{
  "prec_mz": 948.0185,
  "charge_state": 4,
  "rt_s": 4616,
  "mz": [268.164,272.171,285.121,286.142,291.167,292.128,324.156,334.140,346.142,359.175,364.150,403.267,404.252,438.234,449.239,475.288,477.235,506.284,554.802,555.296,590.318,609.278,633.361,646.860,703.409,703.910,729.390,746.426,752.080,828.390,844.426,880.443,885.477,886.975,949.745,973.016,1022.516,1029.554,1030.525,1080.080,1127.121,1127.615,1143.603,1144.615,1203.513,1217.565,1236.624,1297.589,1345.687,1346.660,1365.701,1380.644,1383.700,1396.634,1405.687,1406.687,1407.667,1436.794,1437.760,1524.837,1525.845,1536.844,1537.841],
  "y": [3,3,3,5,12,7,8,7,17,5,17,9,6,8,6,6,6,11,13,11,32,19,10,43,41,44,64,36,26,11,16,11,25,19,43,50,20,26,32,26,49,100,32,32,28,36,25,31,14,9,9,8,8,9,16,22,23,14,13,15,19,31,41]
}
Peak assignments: y3 403.267, y6 729.390, y7 844.426, y9 1030.525, y10 1143.603, y20++ 1127.121, b3 364.150, b4 477.235, b9++ 554.802, b10++ 590.318, b11++ 646.860, b12++ 703.409, b13 1536.844, b3-H2O 346.142, a4 449.239, internal PPE 324.156, b12++ iso1 703.910, y20++ iso1 1127.615, y10 iso1 1144.615, b13 iso1 1537.841
Peptide: FSEIPQRLHALLMPPEPIIINHVISVDPNDQKK
Match probability: 90%
Other possibilities: n/a
Formula: C172H278N46O48S
Calculated monoisotopic mass: 3788.0447 Da
Explained intensity: 47%
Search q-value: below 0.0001
From protein: SWI/SNF-related matrix-associated actin-dependent regulator of chromatin subfamily D member 1 (Smarcd1, Q61466)
Residues: 354-386
Species: Mus musculus
Residues whose order the peaks leave open: F1-E3, P5-H9, P14-V23, S25-V26, P28-D30, Q31-K33

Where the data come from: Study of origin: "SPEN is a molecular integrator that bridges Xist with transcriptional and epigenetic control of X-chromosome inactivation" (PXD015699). Organism: Mus musculus. The proteins underwent trypsin digestion. Tandem mass spectra were obtained on Q Exactive HF-X by means of HCD fragmentation.